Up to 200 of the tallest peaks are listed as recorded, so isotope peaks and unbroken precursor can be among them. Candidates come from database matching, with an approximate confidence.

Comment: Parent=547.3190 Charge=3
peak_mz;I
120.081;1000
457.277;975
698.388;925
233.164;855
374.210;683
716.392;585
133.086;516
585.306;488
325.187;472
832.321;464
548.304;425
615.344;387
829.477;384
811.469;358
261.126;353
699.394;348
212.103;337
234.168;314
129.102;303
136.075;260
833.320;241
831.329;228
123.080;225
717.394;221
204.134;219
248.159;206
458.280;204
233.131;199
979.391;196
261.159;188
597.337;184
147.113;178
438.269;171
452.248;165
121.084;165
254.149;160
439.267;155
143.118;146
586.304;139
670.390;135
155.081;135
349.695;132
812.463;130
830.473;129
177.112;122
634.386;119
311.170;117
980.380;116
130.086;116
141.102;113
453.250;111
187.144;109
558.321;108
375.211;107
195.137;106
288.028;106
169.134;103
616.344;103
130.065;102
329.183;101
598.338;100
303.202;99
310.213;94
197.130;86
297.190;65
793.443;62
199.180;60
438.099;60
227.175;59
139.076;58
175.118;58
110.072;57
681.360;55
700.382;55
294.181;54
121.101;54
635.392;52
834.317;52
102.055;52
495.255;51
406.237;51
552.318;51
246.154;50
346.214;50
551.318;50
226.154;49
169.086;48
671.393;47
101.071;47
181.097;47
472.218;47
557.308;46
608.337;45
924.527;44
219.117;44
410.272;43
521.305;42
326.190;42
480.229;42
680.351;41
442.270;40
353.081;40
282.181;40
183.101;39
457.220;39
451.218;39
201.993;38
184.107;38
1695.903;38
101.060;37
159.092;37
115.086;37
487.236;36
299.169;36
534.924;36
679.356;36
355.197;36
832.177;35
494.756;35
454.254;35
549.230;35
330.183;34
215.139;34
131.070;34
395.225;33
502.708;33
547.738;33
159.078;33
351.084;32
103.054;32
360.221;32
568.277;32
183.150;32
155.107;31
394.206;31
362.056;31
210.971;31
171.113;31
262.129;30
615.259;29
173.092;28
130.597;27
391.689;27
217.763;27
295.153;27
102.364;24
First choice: M[+15.9949]LLPNILLTGTPGVGK - very strong
Mods: oxidation on M1 | Precursor error: -1.6 ppm | Cleavages seen: 13 of 15 | Protein: Adenylate kinase isoenzyme 6 (AK6, Q9Y3D8) | Protein positions: 1-16 | Taxon: Homo sapiens | Order taken from the database: M1-L2, P4-N5
Marked peaks: 129.102 -> y1-H2O; 130.086 -> y1-NH3; 147.113 -> y1; 155.081 -> int(PG); 159.078 -> int(TG); 184.107 -> int(PN-CO); 187.144 -> int(LT-CO); 197.130 -> b2-CH4SO; 199.180 -> int(LL-CO); 204.134 -> y2; 212.103 -> int(PN); 215.139 -> int(LT); 227.175 -> int(LL); 233.131 -> a2; 254.149 -> int(PGV); 261.126 -> b2; 262.129 -> b2+i; 299.169 -> y7-H2O²⁺; 303.202 -> y3; 310.213 -> b3-CH4SO; 311.170 -> int(PGVG); 325.187 -> int(LPN); 326.190 -> int(LPN)+i; 346.214 -> a3; 349.695 -> y8-H2O²⁺; 355.197 -> int(TPGV); 360.221 -> y4; 374.210 -> b3; 375.211 -> b3+i; 406.237 -> y9-H2O²⁺; 438.269 -> int(LLPN); 457.277 -> y5; 458.280 -> y5+i; 521.305 -> b5-CH4SO; 557.308 -> a5; 558.321 -> y6; 568.277 -> b5-NH3; 585.306 -> b5; 597.337 -> y7-H2O; 598.338 -> y7-H2O+i; 615.344 -> y7; 616.344 -> y7+i; 634.386 -> b6-CH4SO; 635.392 -> b6-CH4SO+i; 670.390 -> a6; 671.393 -> a6+i; 681.360 -> b6-NH3; 698.388 -> b6; 699.394 -> b6+i; 716.392 -> y8; 717.394 -> y8+i; 811.469 -> b7; 829.477 -> y9; 830.473 -> y9+i

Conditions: The sample was taken from Homo sapiens. Enzyme used for proteolysis: trypsin. The peptide ions were fragmented by HCD.